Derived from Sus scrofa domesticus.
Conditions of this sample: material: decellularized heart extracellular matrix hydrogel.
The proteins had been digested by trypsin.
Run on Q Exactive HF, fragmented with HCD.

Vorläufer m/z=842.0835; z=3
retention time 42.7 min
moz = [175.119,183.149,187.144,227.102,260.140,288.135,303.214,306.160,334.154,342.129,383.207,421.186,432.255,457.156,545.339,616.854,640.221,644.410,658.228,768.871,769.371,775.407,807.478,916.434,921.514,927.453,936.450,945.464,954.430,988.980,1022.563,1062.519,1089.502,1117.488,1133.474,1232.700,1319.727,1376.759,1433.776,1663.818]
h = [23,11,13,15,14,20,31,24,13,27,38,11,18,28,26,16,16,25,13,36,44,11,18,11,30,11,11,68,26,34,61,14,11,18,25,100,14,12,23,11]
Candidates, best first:
1. LTWFSPEDDGGSPITNYVIEKR [very strong]
Mods: none
Elemental formula: C114H170N28O37
Theoretical neutral mass: 2523.2282 Da
Error: +0.2 ppm
Residues the ladder does not order: L1-W3, P6-E7, P13-I14
Peak assignments: 1232.70 is y10, 945.46 is y17++, 1022.56 is y8, 383.21 is b3-H2O, 988.98 is y18++, 303.21 is y2, 921.51 is y7, 457.16 is int(PEDD), 342.13 is int(PED), 545.34 is y4, 644.41 is y5, 306.16 is int(WF-CO), 175.12 is y1, 1433.78 is y13, 288.14 is int(TW), 432.26 is y3, 807.48 is y6, 616.85 is y10++, 227.10 is int(PE), 1319.73 is y11, 1062.52 is y19++, 260.14 is int(TW-CO), 334.15 is int(WF), 187.14 is a2, 1376.76 is y12, 421.19 is int(WFS), 1663.82 is y15